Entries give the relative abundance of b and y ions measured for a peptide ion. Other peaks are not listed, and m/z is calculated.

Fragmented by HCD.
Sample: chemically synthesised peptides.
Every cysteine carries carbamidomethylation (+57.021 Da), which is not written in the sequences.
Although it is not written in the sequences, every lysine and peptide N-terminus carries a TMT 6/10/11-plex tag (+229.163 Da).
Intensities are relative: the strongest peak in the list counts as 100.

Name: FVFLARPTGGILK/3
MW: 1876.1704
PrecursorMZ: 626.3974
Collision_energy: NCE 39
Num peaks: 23
376.276 90 y1
377.239 81 b1
457.797 29 y7²⁺
476.307 68 b2
482.303 98 b6²⁺
489.360 78 y2
530.829 3 b7²⁺
571.366 16 y9²⁺
581.353 4 b8²⁺
609.863 3 b9²⁺
623.375 100 b3
627.908 23 y10²⁺
638.374 8 b10²⁺
659.465 25 y4
694.916 18 b11²⁺
701.443 57 y11²⁺
716.487 51 y5
736.460 64 b4
750.977 77 y12²⁺
807.497 38 b5
817.534 25 y6
914.587 84 y7
963.598 6 b6

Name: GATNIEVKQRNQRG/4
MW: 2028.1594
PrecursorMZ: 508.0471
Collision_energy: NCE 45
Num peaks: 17
232.140 6 y2
287.192 17 b1
358.229 45 b2
360.199 5 y3
405.581 13 y8³⁺
459.276 44 b3
474.242 13 y4
558.333 6 y7²⁺
573.319 100 b4
600.016 4 b12³⁺
607.868 6 y8²⁺
672.389 8 y9²⁺
686.403 14 b5
785.952 5 y11²⁺
815.446 14 b6
836.476 8 y12²⁺
914.514 5 b7

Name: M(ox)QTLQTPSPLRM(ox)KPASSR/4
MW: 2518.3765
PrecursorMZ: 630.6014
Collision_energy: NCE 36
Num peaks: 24
175.119 35 y1
262.151 4 y2
377.206 15 b1
437.769 11 y6²⁺
505.264 17 b2
511.287 4 y7²⁺
517.273 17 y5
524.634 33 y12³⁺
558.317 7 y13³⁺
601.003 7 y14³⁺
606.312 70 b3
638.698 15 y15³⁺
694.406 17 y10²⁺
715.067 9 y17³⁺
719.396 61 b4
737.922 9 y11²⁺
753.418 4 b16³⁺
786.448 100 y12²⁺
836.972 26 y13²⁺
847.455 26 b5
901.001 20 y14²⁺
948.502 11 b6
957.543 9 y15²⁺
1072.096 4 y17²⁺

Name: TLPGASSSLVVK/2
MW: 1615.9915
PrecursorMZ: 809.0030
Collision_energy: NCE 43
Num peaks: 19
331.218 100 b1
376.276 39 y1
444.302 41 b2
475.344 26 y2
574.413 13 y3
598.376 7 b4
669.413 5 b5
687.497 5 y4
756.445 3 b6
774.529 3 y5
843.477 2 b7
861.561 3 y6
930.509 7 b8
948.593 3 y7
1019.630 1 y8
1043.593 4 b9
1076.651 2 y9
1142.662 3 b10
1173.704 8 y10

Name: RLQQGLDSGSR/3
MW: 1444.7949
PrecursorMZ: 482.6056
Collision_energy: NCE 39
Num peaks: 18
175.119 72 y1
193.639 11 b1²⁺
262.151 7 y2
314.211 8 b3²⁺
319.172 9 y3
378.240 5 b4²⁺
406.204 90 y4
406.751 18 b5²⁺
463.293 13 b6²⁺
499.355 11 b2
520.806 100 b7²⁺
521.231 40 y5
564.322 17 b8²⁺
592.833 34 b9²⁺
634.315 9 y6
636.349 17 b10²⁺
691.337 31 y7
819.396 8 y8

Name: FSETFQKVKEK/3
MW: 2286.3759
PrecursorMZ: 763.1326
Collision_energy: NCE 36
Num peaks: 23
376.276 100 y1
377.239 60 b1
431.792 17 y3²⁺
464.271 25 b2
481.326 16 y4²⁺
505.318 35 y2
593.313 40 b3
659.955 27 y5²⁺
663.877 36 b7²⁺
694.361 24 b4
713.411 20 b8²⁺
723.984 20 y6²⁺
797.518 20 y7²⁺
841.429 12 b5
848.042 36 y8²⁺
862.576 43 y3
892.040 18 b9²⁺
912.564 14 y9²⁺
956.080 60 y10²⁺
956.561 58 b10²⁺
961.645 22 y4
969.488 15 b6
1318.903 5 y5

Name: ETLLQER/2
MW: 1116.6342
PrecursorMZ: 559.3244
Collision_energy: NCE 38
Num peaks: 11
175.119 100 y1
304.162 6 y2
359.213 27 b1
432.220 5 y3
460.260 28 b2
573.345 77 b3
658.388 8 y5
686.429 53 b4
759.436 23 y6
814.487 24 b5
943.530 17 b6